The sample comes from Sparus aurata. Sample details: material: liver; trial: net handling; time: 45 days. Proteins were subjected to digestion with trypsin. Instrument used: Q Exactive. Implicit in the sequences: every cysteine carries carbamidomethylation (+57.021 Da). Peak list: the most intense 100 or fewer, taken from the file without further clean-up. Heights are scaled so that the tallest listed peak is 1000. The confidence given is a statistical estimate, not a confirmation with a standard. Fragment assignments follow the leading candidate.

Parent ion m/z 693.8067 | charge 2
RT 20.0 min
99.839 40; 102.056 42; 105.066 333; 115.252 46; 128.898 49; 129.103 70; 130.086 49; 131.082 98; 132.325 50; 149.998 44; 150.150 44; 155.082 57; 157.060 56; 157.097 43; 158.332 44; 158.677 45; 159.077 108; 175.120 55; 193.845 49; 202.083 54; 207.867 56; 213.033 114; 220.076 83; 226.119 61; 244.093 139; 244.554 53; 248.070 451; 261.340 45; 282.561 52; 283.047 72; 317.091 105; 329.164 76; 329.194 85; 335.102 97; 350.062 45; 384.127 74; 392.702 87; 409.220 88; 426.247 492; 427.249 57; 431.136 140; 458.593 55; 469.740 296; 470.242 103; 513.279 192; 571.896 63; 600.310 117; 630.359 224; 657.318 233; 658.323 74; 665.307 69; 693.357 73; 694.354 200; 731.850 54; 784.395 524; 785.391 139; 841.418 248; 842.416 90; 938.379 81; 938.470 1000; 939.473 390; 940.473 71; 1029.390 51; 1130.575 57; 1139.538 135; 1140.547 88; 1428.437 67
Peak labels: [(175.120, "y_1 +R"), (329.194, "y_3 +PG"), (426.247, "y_4 +P"), (513.279, "y_5 +S"), (600.310, "y_6 +S"), (784.395, "y_8 +PS"), (392.702, "y_8²⁺"), (841.418, "y_9 +G"), (938.470, "y_10 +P"), (469.740, "y_10²⁺"), (1139.538, "y_12 +SN"), (248.070, "b_2 +SC"), (335.102, "b_3 +S"), (409.220, "y_4-NH3"), (317.091, "b_3-H2O"), (431.136, "b_4-H2O"), (220.076, "a_2"), (155.082, "PG internal"), (202.083, "SN internal"), (427.249, "y_4 M+1"), (470.242, "y_10²⁺ M+1"), (785.391, "y_8 M+1"), (842.416, "y_9 M+1"), (939.473, "y_10 M+1"), (940.473, "y_10 M+2"), (1140.547, "y_12 M+1")]
ID: SCSNPGPSSSPPGR (0.99)
Mass error: -0.4 ppm; Explained intensity: 61%; Bond coverage: 10 of 13; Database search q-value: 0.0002; From protein: Properdin-like (LOC115576203, A0A671W494)